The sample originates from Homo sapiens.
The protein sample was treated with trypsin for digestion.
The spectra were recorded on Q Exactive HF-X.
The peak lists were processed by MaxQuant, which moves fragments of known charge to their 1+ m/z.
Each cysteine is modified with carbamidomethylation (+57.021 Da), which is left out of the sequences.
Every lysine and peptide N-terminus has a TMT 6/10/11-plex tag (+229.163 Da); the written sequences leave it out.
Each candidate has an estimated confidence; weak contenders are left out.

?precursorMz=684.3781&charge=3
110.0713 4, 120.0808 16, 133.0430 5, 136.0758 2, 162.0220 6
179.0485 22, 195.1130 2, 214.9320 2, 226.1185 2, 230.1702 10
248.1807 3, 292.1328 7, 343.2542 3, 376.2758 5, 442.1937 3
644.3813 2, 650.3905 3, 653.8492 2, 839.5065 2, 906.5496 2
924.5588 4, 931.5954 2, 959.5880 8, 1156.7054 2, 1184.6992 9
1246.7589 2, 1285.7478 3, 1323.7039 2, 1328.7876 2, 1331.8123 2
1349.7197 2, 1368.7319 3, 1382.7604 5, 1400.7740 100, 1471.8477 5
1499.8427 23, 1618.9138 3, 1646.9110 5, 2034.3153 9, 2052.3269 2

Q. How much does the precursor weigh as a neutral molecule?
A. Subtract 1.00728 from the m/z and multiply the result by 3: 2050.112 Da.

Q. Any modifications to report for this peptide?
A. No modifications to list.

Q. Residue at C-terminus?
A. Cysteine, written C.

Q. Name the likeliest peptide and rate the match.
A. LRPLSYPQTDVFLIC
Match confidence: 0.99
Close rivals: none

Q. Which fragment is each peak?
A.
* 120.0808 = Imm-F
* 133.0430 = Imm-C(cam)
* 136.0758 = Imm-Y
* 179.0485 = y1
* 226.1185 = internal-PQ
* 230.1702 = cleaved tag
* 292.1328 = y2
* 343.2542 = b1
* 442.1937 = internal-PQTD
* 931.5954 = a6
* 959.5880 = b6
* 1156.7054 = a8
* 1184.6992 = b8
* 1285.7478 = b9
* 1382.7604 = b10-H2O
* 1400.7740 = b10
* 1471.8477 = a11
* 1499.8427 = b11
* 1618.9138 = a12
* 1646.9110 = b12